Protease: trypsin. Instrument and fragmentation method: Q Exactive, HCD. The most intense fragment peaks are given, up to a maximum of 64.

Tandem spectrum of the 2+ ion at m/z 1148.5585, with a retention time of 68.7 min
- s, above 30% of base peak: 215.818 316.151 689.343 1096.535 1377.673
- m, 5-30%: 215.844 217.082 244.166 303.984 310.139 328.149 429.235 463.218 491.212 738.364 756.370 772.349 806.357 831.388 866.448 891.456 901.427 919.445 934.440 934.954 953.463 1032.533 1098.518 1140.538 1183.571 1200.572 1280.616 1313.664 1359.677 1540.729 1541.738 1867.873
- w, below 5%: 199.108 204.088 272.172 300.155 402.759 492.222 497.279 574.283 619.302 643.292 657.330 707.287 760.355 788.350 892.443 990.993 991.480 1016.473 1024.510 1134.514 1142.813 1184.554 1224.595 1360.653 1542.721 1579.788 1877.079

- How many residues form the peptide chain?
  It has 21 residues.

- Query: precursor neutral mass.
  2295.102 Da, obtained as 2 × (m/z − 1.00728).

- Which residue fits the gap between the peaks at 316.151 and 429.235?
  The match is leucine or isoleucine (L/I): gap 113.084, residue mass 113.084.

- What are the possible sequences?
  SEVLPTEYPPSPPAPDVM[Oxidation]EPK (confidence 99%)

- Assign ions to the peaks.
  1377.673 y13 | 689.343 y13^2 | 1096.535 y10 | 316.151 b3 | 919.445 b8 | 1313.664 y13-CH4SO | 491.212 int PTEY | 934.440 y17^2 | 831.388 y7 | 328.149 int PTE | 1541.738 y14 13C | 1280.616 y12 | 1540.729 y14 | 244.166 y2 | 1867.873 y17 | 901.427 b8-H2O | 217.082 b2 | 1183.571 y11 | 1200.572 b11 | 756.370 b7 | 429.235 b4 | 310.139 int PTE-H2O | 738.364 b7-H2O | 1359.677 y13-H2O | 1032.533 y10-CH4SO | 1016.473 b9 | 1360.653 y13-NH3 | 619.302 y5 | 990.993 y18^2 | 199.108 int PT

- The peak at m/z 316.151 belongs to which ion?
  The ion observed at m/z 316.151 is b3. It represents the first 3 residues (SEV), charge 1+.